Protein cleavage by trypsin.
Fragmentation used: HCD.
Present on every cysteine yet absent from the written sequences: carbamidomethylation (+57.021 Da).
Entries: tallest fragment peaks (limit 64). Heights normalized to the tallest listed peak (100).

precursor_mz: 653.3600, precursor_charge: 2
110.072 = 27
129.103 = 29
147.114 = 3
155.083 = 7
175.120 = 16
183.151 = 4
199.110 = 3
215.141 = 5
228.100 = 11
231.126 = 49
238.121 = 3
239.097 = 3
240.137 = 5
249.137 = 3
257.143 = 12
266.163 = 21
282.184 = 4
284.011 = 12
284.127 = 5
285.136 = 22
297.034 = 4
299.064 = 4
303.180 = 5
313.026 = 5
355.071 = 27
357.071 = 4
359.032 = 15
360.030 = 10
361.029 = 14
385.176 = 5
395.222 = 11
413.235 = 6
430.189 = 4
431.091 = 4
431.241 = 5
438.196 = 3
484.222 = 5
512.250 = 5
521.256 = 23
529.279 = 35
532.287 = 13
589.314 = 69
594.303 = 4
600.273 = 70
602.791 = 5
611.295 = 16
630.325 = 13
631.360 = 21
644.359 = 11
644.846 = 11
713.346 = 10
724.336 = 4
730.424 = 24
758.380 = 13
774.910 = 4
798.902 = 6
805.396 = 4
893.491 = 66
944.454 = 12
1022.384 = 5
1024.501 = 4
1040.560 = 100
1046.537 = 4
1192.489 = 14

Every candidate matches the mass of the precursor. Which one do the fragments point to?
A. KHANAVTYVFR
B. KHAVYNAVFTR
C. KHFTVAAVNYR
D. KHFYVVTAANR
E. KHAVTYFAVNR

Option D.

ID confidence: 0.99
Ions assigned: immonium H (110.072), y1+ (175.120), b2-NH3+ (249.137), int(HF-CO) (257.143), b2+ (266.163), int(HF) (285.136), b3-H2O+ (395.222), b3+ (413.235), y4+ (431.241), y5+ (532.287), y10++ (589.314), y6+ (631.360), precursor-H2O++ (644.359), precursor-NH3++ (644.846), y7+ (730.424), y8+ (893.491), y9+ (1040.560)